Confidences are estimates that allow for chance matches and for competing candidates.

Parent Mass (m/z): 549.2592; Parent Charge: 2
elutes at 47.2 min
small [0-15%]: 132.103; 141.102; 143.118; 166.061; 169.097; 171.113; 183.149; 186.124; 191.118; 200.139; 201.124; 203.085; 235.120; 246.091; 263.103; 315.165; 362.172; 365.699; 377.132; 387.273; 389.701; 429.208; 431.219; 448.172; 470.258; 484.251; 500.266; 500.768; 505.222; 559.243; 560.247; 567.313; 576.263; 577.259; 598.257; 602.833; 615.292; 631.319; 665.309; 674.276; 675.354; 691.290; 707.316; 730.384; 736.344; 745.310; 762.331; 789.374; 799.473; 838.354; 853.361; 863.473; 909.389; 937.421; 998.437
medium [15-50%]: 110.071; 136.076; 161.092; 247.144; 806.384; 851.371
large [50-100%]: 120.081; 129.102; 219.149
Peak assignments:
120.081,imm F
161.092,y2
200.139,AK internal
203.085,MA internal
219.149,a2
246.091,NM internal
247.144,b2
263.103,FD internal
315.165,DAK internal
362.172,b3
377.132,NMM internal
429.208,DAKN internal
505.222,KNMM internal
665.309,y6
675.354,b6
736.344,y7
789.374,b7-17
806.384,b7
851.371,y8
937.421,b8
998.437,y9
Sequence: VFDAKNMMAA
Assignment confidence: very high, 99%
Mods: none
Formula: C47H76N12O14S2
Calculated monoisotopic mass: 1096.5045 Da
Mass error: -0.6 ppm
Bonds covered: 7 of 9
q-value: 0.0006
Order not shown by the fragments: K5-N6

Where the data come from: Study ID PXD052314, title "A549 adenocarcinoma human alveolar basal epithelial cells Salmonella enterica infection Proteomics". The study's record names Escherichia coli and Homo sapiens. Enzyme field: none; sample not digested. Instrument: Orbitrap Exploris 480 (fragmentation by HCD).